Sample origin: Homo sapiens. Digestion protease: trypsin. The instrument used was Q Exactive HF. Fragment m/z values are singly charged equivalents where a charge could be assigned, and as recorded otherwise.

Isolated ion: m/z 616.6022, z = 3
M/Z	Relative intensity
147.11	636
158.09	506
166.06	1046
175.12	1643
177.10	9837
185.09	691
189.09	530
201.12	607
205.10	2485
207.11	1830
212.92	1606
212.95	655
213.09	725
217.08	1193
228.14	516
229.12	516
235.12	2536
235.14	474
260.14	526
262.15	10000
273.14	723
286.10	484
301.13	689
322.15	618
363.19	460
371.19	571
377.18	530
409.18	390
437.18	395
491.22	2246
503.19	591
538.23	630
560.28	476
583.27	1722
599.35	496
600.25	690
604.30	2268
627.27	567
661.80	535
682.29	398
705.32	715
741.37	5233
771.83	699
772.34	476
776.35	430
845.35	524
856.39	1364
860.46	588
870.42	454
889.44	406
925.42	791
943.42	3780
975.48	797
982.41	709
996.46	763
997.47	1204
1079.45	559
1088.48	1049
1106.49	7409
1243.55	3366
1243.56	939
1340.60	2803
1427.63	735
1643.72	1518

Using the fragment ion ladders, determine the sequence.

In neutral form, the 3+ precursor at m/z 616.6022 has a mass of 1846.785 Da.

y-ion ladder, read starting at the C-terminus, from H2O plus a proton (19.018):
y1 175.12: +156.10 = R
y2 262.15: +87.03 = S
y3 377.18: +115.03 = D
y4 491.22: +114.04 = N
y5 604.30: +113.08 = L/I
y6 741.37: +137.07 = H
y7 856.39: +115.02 = D
y8 943.42: +87.03 = S
y9 1106.49: +163.07 = Y
y10 1243.55: +137.06 = H
y11 1340.60: +97.05 = P
y12 1427.63: +87.03 = S
y14 1643.72: +216.09 = tentatively C + L/I, or D + T, or E + S, order unknown
Subtract the last y ion from the whole peptide (MH+): 204.07 = tentatively C + T, or F + G, or G + M(+15.99), order unknown

From these steps alone: [204.07][216.09]SPHYSDHLNDSR. I and L are not distinguished.

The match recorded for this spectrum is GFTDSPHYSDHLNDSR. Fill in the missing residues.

Gap 204.07 -> GF (204.090)
Gap 216.09 -> TD (216.075)
Total: 1846.787 Da calculated, 1846.785 Da from the precursor.

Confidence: 0.99
Labelled peaks:
mz,ion
262.15,y2
177.10,a2
1106.49,y9
741.37,y6
943.42,y8
1243.55,y10
1340.60,y11
235.12,int(PH)
205.10,b2
604.30,y5
491.22,y4
175.12,y1
1643.72,y14
856.39,y7
217.08,int(TD)
1088.48,y9-H2O
925.42,y8-H2O
1427.63,y12
273.14,int(HY-CO)
705.32,y12-H2O++
771.83,y13++
185.09,int(SP)
301.13,int(HY)
322.15,int(SPH)
503.19,int(HYSD)
371.19,y6++
661.80,y11-H2O++
189.09,int(TD-CO)
377.18,y3
228.14,int(LN)
158.09,y1-NH3